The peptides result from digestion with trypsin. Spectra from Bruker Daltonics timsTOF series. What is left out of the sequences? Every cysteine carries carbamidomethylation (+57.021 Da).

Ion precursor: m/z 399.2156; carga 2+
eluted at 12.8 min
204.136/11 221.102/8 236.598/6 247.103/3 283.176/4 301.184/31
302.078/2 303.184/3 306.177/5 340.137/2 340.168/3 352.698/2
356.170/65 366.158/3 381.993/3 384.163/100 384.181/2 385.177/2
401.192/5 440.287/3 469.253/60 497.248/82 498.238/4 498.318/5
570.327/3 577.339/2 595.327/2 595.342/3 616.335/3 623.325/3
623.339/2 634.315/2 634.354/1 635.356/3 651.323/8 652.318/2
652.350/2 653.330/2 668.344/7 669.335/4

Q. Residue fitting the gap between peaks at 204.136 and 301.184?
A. The gap equals 97.048 and corresponds to proline (P), which has a residue mass of 97.053.

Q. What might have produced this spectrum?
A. [+26.0157]-HGYIPGK (0.85)

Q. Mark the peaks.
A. 384.163 = b3, 497.248 = b4, 356.170 = a3, 469.253 = a4, 301.184 = y3, 204.136 = y2, 221.102 = b2, 651.323 = b6, 283.176 = y3-H2O, 623.325 = a6, 366.158 = b3-H2O, 577.339 = y5, 634.354 = y6

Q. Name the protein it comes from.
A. Coronin-1C (CORO1C, Q9ULV4), residues 392 to 398.

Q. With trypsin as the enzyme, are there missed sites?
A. No missed cleavages.

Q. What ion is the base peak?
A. The ion b3 gives the peak at m/z 384.163; it corresponds to the first 3 residues (HGY), charge 1+.